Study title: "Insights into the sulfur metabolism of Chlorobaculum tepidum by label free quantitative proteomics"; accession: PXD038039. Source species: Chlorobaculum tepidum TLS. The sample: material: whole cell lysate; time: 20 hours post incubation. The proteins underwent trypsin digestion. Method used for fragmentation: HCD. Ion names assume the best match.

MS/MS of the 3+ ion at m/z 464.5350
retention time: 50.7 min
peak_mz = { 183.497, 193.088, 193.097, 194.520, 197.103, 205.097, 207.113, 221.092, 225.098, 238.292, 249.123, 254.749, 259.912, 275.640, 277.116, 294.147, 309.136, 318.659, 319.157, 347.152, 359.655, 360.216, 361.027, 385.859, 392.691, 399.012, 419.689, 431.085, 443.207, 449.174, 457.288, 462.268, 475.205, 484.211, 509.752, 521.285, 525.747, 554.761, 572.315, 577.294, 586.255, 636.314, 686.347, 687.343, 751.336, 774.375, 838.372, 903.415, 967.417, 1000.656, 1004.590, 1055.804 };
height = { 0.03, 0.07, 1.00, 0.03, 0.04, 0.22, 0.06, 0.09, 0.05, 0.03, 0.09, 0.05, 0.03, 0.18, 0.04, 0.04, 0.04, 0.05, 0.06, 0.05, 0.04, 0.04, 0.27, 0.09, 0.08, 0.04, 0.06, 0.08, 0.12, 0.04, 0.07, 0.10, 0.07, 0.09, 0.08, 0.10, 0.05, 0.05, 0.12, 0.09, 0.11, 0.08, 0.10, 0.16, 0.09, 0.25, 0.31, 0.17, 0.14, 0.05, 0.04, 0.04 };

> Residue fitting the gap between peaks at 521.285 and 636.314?
The observed gap, 115.029, agrees with the residue mass of aspartate (D), 115.027.

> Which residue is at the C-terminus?
Arginine, i.e. R.

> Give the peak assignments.
193.097 → a(2)
838.372 → y(7)
774.375 → y(7)-CH4SO
903.415 → y(8)-CH4SO
687.343 → y(6)-CH4SO
967.417 → y(8)
572.315 → y(5)-CH4SO
586.255 → y(10)++
521.285 → y(4)
221.092 → b(2)
751.336 → y(6)
484.211 → y(8)++
636.314 → y(5)
457.288 → y(4)-CH4SO
475.205 → y(8)-H2O++
419.689 → y(7)++
318.659 → y(5)++

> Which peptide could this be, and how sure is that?
GYGFESDDAM[Oxidation]KR
Conf.: 99%